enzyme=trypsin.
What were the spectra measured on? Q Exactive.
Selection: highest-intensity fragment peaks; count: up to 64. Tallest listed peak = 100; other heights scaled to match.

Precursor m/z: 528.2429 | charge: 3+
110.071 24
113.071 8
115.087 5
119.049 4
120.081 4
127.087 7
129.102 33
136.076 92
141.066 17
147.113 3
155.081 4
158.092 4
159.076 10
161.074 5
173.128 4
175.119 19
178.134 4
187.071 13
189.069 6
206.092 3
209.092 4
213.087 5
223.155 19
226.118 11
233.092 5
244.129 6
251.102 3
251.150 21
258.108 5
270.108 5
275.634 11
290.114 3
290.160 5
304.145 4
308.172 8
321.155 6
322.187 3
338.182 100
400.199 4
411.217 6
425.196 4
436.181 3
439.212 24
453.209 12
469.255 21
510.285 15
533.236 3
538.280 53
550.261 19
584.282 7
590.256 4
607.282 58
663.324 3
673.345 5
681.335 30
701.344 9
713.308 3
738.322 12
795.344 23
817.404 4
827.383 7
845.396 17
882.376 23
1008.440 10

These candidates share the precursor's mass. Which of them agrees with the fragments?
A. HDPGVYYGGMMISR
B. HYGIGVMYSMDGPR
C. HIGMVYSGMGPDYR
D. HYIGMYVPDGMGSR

C

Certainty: 99%
Assignments: H immonium at 110.071; internal-GP-CO at 127.087; Y immonium at 136.076; internal-GP at 155.081; y1-NH3 at 158.092; internal-GM-CO at 161.074; y1 at 175.119; internal-GM at 189.069; internal-PD at 213.087; a2 at 223.155; internal-YS-H2O at 233.092; internal-YS at 251.102; b2 at 251.150; internal-GPD at 270.108; y4²⁺ at 275.634; b3-H2O at 290.160; y5²⁺ at 304.145; b3 at 308.172; y2-NH3 at 321.155; y2 at 338.182; a4 at 411.217; y3-NH3 at 436.181; b4 at 439.212; y3 at 453.209; a5 at 510.285; y4-NH3 at 533.236; b5 at 538.280; y4 at 550.261; y5-NH3 at 590.256; y5 at 607.282; a6 at 673.345; b6 at 701.344; y6 at 738.322; y7 at 795.344; a8 at 817.404; b8-H2O at 827.383; b8 at 845.396; y8 at 882.376